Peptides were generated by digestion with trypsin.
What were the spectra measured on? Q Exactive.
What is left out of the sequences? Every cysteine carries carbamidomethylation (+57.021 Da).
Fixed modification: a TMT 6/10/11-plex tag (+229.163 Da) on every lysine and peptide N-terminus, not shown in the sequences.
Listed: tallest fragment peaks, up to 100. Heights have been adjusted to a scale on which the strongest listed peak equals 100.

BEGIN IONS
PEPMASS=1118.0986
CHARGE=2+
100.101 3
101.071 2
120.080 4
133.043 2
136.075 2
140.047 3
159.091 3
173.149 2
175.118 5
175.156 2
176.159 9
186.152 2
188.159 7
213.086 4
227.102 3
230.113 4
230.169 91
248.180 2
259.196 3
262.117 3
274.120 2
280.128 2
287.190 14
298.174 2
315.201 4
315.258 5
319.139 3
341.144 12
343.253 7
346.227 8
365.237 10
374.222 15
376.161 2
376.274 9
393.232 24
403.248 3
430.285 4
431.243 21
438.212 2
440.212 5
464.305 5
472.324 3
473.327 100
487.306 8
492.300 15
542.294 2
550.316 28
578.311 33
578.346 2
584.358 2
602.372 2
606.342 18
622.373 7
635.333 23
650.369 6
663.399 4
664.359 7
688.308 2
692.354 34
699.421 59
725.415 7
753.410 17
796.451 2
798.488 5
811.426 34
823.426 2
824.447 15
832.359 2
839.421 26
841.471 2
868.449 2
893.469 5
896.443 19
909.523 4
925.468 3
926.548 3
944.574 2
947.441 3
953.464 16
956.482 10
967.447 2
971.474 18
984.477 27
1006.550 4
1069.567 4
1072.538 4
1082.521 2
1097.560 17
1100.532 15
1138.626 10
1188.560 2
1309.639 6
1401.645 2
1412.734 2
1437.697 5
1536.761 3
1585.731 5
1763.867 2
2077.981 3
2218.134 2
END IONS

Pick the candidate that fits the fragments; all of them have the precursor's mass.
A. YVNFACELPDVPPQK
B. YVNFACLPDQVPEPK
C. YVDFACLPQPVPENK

B

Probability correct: 99%
Ion assignments: 101.071 -> imm Q, 120.080 -> imm F, 133.043 -> imm C(cam), 136.075 -> imm Y, 230.169 -> tag ion, 341.144 -> internal PDQ, 365.237 -> a1, 376.274 -> y1, 393.232 -> b1, 440.212 -> internal PDQV, 464.305 -> a2, 473.327 -> y2, 492.300 -> b2, 578.346 -> a3, 584.358 -> y3-H2O, 602.372 -> y3, 606.342 -> b3, 699.421 -> y4, 725.415 -> a4, 753.410 -> b4, 796.451 -> a5, 798.488 -> y5, 824.447 -> b5, 909.523 -> y6-NH3, 926.548 -> y6, 956.482 -> a6, 967.447 -> b6-NH3, 984.477 -> b6, 1069.567 -> a7, 1097.560 -> b7, 1138.626 -> y8, 1309.639 -> b9, 1437.697 -> b10, 1536.761 -> b11